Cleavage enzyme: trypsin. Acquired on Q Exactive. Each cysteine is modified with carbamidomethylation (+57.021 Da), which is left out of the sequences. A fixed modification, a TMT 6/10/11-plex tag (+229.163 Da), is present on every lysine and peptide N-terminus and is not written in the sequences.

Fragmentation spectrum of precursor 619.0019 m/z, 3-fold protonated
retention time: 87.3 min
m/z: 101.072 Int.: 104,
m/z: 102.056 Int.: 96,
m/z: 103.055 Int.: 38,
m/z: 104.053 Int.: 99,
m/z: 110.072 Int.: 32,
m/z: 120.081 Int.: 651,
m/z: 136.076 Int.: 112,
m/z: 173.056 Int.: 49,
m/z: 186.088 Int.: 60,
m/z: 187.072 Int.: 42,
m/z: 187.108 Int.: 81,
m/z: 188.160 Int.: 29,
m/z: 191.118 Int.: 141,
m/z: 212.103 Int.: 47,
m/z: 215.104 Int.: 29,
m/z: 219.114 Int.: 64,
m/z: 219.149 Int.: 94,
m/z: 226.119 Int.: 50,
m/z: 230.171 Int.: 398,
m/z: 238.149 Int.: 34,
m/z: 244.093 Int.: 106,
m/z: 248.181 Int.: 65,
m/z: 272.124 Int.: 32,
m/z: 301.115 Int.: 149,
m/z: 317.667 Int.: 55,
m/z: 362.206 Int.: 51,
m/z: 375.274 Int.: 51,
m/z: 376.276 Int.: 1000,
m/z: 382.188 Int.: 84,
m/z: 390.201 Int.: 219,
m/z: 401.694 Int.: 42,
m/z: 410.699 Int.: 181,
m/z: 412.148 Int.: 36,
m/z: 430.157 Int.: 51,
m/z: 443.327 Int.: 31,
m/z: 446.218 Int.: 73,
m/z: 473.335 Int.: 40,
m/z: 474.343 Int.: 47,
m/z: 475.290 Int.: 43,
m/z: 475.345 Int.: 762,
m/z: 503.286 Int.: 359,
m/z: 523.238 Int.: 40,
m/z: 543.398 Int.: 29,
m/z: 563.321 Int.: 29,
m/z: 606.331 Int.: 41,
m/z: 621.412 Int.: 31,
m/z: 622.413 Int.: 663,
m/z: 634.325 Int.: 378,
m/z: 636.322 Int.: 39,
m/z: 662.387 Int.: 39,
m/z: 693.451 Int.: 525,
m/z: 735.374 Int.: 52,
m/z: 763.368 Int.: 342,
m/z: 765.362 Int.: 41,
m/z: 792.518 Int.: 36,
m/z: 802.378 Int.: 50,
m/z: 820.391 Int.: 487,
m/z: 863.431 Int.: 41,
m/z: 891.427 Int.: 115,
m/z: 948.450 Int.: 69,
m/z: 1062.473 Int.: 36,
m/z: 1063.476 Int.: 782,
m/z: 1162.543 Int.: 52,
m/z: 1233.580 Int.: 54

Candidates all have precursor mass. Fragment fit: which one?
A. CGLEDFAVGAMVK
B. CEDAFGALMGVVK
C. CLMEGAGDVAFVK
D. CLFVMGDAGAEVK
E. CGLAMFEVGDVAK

Option C, CLMEGAGDVAFVK. How many b and y ions match? 3 for A, 3 for B, 15 for C, 4 for D and 2 for E.

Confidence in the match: 0.99
Fragment assignments:
- 102.056: imm E
- 104.053: imm M
- 120.081: imm F
- 173.056: int. GD
- 186.088: int. GAG
- 187.072: int. EG
- 187.108: int. DV-CO
- 191.118: int. AF-CO
- 215.104: int. DV
- 219.114: int. AF
- 230.171: whole tag
- 244.093: int. AGD
- 272.124: int. GDV
- 301.115: int. GAGD
- 362.206: a(1)
- 376.276: y(1)
- 390.201: b(1)
- 475.290: a(2)
- 475.345: y(2)
- 503.286: b(2)
- 606.331: a(3)
- 622.413: y(3)
- 634.325: b(3)
- 693.451: y(4)
- 735.374: a(4)
- 763.368: b(4)
- 792.518: y(5)
- 802.378: b(5)-H2O
- 820.391: b(5)
- 863.431: a(6)
- 891.427: b(6)
- 948.450: b(7)
- 1063.476: b(8)
- 1162.543: b(9)
- 1233.580: b(10)